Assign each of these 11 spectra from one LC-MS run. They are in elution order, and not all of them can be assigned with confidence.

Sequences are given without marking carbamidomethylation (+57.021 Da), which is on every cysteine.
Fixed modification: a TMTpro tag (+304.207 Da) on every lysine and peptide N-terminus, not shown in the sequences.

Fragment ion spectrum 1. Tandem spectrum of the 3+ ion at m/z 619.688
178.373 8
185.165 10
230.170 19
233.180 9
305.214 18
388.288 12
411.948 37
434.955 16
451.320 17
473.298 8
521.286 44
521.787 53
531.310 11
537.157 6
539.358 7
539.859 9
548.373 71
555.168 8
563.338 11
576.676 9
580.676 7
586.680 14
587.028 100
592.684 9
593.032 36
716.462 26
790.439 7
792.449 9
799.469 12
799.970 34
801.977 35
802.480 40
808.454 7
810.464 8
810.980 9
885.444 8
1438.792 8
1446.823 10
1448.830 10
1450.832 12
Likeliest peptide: HSVSVEVQVQRQR via the M+1 peak (about even, 50%); STIVYPNRPRHGR (less likely, 15%); none of these (less likely, 35%)
Different peptides fit this precursor.
What each peak is for the leading candidate:
521.787: b7++
305.214: intact tag

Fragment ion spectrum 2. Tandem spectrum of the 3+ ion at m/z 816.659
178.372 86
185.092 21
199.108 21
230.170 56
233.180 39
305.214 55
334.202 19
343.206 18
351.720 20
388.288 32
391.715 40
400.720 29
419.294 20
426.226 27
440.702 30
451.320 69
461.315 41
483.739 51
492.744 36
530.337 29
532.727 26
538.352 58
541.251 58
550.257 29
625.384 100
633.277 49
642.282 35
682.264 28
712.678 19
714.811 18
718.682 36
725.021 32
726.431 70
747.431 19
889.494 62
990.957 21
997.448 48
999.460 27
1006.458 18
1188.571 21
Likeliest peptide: no confident match

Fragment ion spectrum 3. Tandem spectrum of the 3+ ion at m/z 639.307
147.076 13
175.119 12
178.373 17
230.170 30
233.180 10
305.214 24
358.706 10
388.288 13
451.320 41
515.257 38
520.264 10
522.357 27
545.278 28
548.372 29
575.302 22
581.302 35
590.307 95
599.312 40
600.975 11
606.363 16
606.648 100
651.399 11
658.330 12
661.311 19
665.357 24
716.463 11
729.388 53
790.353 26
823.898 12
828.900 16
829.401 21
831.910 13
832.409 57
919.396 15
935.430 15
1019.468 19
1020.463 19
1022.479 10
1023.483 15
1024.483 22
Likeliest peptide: TES[+79.9663]RDVDSRPEIQ (less likely, 20%); T[+79.9663]ESRDVDSRPEIQ (less likely, 15%); none of these (more likely than not, 65%)
The doubt is over which residue is modified.
What each peak is for the leading candidate:
606.648: parent-H3PO4+++
729.388: y6
545.278: b7-H3PO4++
305.214: intact tag
147.076: y1

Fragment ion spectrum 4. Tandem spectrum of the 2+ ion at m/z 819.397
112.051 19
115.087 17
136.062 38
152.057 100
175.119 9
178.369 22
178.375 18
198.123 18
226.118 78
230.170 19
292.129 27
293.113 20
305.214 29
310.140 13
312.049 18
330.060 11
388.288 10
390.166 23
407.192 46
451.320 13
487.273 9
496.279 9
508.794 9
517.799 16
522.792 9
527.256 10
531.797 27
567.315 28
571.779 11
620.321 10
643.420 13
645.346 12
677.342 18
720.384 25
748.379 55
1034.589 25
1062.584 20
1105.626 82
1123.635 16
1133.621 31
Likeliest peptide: RLSSSSS[+79.9663]AAPQY (about even, 45%); RLSSSS[+79.9663]SAAPQY (less likely, 25%); RLSSS[+79.9663]SSAAPQY (less likely, 10%); RLS[+79.9663]SSSSAAPQY (less likely, 5%); none of these (less likely, 15%)
The doubt is over which residue is modified.
Taxon: Mus musculus
What each peak is for the leading candidate:
407.192: y3
1133.621: b9-H3PO4
305.214: intact tag
567.315: b9-H3PO4++
292.129: y2-H2O
531.797: b8-H3PO4++
390.166: y3-NH3
1062.584: b8-H3PO4
293.113: y2-NH3
310.140: y2
643.420: b3-H2O
571.779: b8-H2O++
496.279: b7-H3PO4++

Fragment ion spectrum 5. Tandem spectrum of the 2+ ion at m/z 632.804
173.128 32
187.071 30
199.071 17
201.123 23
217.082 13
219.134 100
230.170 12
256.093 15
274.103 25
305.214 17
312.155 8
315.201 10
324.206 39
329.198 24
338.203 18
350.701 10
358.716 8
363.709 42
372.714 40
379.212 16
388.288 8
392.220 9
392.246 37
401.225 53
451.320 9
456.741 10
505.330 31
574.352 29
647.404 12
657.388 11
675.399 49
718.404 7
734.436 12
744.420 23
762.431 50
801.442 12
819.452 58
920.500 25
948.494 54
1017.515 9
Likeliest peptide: SLS[+79.9663]TSGESL (highly likely, 85%); SLST[+79.9663]SGESL (less likely, 10%)
The doubt is over which residue is modified.
Taxon: Mus musculus
What each peak is for the leading candidate:
219.134: y2
819.452: b6-H3PO4
948.494: b7-H3PO4
762.431: b5-H3PO4
675.399: b4-H3PO4
392.246: b1
505.330: b2
187.071: int. GE
574.352: b3-H3PO4
274.103: int. SGE
201.123: y2-H2O
305.214: intact tag
199.071: int. ES-H2O
256.093: int. SGE-H2O
217.082: int. ES

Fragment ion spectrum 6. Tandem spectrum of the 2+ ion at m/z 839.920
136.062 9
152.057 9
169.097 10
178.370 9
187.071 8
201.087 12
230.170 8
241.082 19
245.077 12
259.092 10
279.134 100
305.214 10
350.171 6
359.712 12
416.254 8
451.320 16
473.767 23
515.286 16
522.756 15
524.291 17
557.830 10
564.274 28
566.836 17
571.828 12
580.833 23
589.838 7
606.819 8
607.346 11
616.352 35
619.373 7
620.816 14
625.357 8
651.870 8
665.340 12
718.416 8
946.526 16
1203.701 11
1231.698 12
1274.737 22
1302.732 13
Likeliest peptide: RTSS[+79.9663]LDTLAAPY (about even, 55%); RTS[+79.9663]SLDTLAAPY (less likely, 30%); RT[+79.9663]SSLDTLAAPY (less likely, 10%)
The doubt is over which residue is modified.
Taxon: Mus musculus
What each peak is for the leading candidate:
279.134: y2
616.352: b9-H3PO4++
564.274: b7-H2O++
580.833: b8-H3PO4++
473.767: b6-H3PO4++
524.291: b7-H3PO4++
946.526: b6-H3PO4
522.756: b6++
620.816: b8-H2O++
1302.732: b10-H3PO4
665.340: b9++
1231.698: b9-H3PO4
305.214: intact tag
169.097: int. AP
718.416: b4-H3PO4
651.870: b10-H3PO4++
350.171: y3

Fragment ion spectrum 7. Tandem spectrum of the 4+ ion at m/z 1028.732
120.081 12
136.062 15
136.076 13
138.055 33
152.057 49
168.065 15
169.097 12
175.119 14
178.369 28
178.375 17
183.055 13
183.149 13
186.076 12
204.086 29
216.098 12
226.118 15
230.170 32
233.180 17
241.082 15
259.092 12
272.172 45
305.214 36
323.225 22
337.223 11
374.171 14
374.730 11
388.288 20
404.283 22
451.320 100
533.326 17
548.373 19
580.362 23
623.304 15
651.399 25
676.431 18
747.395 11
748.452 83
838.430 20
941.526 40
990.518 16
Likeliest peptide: GS[+79.9663]TSQSTSGGLTENTSCPGPIEEPFEAQEPAEK via the M+1 peak (less likely, 15%); GSTS[+79.9663]QSTSGGLTENTSCPGPIEEPFEAQEPAEK via the M+1 peak (less likely, 10%); GSTSQS[+79.9663]TSGGLTENTSCPGPIEEPFEAQEPAEK via the M+1 peak (less likely, 10%); GST[+79.9663]SQSTSGGLTENTSCPGPIEEPFEAQEPAEK via the M+1 peak (less likely, 5%); none of these (about even, 60%)
The doubt is over which residue is modified.
What each peak is for the leading candidate:
451.320: y1
748.452: y4
305.214: intact tag
651.399: y3
580.362: y2
623.304: int. PGPIEE
374.171: int. EPF
120.081: imm F
374.730: y4++
747.395: b5-H3PO4

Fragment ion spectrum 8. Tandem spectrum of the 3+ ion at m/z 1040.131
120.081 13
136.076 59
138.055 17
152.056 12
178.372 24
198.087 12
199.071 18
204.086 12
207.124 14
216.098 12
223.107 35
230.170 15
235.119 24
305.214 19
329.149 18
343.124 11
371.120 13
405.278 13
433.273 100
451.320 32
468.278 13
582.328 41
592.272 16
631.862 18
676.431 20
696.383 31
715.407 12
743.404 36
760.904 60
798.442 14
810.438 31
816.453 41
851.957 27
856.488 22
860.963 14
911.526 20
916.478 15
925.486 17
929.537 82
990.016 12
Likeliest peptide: QPQGTIPHVEEVTEAGDS[+79.9663]EGEQSYF (about even, 45%); QPQGTIPHVEEVTEAGDSEGEQS[+79.9663]YF (less likely, 30%); QPQGTIPHVEEVT[+79.9663]EAGDSEGEQSYF (less likely, 15%); QPQGTIPHVEEVTEAGDSEGEQSY[+79.9663]F (less likely, 5%)
The doubt is over which residue is modified.
Taxon: Mus musculus
What each peak is for the leading candidate:
433.273: b1
929.537: b6
760.904: b11++
136.076: imm Y
582.328: b8++
816.453: b5
696.383: b10++
810.438: b12++
851.957: b13-H2O++
235.119: int. PH
911.526: b6-H2O
305.214: intact tag
329.149: y2
631.862: b9++
925.486: b14++
592.272: int. PHVEE
916.478: b14-H2O++
860.963: b13++
207.124: int. PH-CO
798.442: b5-H2O
405.278: a1
120.081: imm F
715.407: b4
198.087: int. QS-H2O
216.098: int. QS

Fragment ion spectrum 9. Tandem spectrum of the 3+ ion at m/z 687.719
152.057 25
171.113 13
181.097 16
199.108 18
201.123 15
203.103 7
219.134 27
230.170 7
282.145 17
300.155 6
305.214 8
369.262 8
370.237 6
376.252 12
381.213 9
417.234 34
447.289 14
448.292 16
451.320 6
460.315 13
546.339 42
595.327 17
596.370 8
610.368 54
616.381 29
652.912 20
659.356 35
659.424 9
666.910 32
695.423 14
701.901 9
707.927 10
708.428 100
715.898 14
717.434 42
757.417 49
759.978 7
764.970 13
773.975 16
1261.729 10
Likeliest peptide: KLS[+79.9663]GDQITLPTTV (more likely than not, 75%); none of these (less likely, 25%)
What each peak is:
610.368: b6-H3PO4++
757.417: b8-H2O++
717.434: b8-H3PO4++
546.339: b5-H3PO4++
659.356: b6++
417.234: y4
666.910: b7-H3PO4++
219.134: y2
199.108: int. PT
595.327: b5++
282.145: int. PTT-H2O
181.097: int. PT-H2O
773.975: b9-H3PO4++
201.123: y2-H2O
715.898: b7++
460.315: b3-H3PO4++
171.113: int. PT-CO
305.214: intact tag
369.262: b1++
203.103: int. TT
300.155: int. PTT

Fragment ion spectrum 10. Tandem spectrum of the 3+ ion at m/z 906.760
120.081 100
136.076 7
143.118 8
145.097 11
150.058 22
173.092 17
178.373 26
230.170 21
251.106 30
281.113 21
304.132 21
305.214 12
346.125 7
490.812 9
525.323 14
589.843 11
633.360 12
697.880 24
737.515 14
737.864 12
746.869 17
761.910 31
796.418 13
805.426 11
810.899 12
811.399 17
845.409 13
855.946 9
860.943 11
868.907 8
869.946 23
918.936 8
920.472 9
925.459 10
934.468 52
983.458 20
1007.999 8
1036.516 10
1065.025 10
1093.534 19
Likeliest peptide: KGWS[+79.9663]ESEQSEEFGGGIATM (almost certain, 98%)
Taxon: Mus musculus
What each peak is:
120.081: imm F
934.468: b11-H3PO4++
761.910: b8-H3PO4++
251.106: y2
697.880: b7-H3PO4++
869.946: b10-H3PO4++
150.058: y1
304.132: y3-H2O
983.458: b11++
1093.534: b15-H3PO4++
173.092: int. AT
746.869: b7++
811.399: b8++ isotope
525.323: b4-H3PO4++
737.515: b1
845.409: b9-H2O++
737.864: b7-H2O++
633.360: b6-H3PO4++
810.899: b8++
305.214: intact tag
805.426: b9-H3PO4++
589.843: b5-H3PO4++
145.097: int. AT-CO
1065.025: b14-H3PO4++
1036.516: b13-H3PO4++
490.812: b3++
918.936: b10++
1007.999: b12-H3PO4++
346.125: int. ESE

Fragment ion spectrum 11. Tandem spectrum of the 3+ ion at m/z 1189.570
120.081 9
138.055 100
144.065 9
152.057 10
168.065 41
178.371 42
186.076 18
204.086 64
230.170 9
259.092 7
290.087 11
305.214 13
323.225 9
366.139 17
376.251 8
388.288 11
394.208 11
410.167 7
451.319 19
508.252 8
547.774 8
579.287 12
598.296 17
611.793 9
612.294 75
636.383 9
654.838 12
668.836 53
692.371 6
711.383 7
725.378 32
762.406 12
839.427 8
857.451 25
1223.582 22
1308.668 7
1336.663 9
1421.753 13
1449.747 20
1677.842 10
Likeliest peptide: SDIWSLGCIILDMATCSFLN[+0.9840]DTEAMQLR via the M+1 peak (less likely, 25%); SRSCSDSEGERSPQQEEETGVTNGFGK (less likely, 20%); SDIWSLGCIILDMATCSFLNDTEAMQ[+0.9840]LR via the M+1 peak (less likely, 10%); none of these (about even, 45%)
What each peak is for the leading candidate:
1223.582: b8
1449.747: b10
305.214: intact tag
1336.663: b9
120.081: imm F

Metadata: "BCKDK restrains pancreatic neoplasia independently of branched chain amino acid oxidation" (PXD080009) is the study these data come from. The sample material stems from Mus musculus. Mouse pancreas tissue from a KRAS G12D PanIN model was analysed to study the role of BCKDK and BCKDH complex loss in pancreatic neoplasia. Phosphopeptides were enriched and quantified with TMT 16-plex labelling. Proteolysis: trypsin. These are HCD spectra acquired on Orbitrap Fusion Lumos.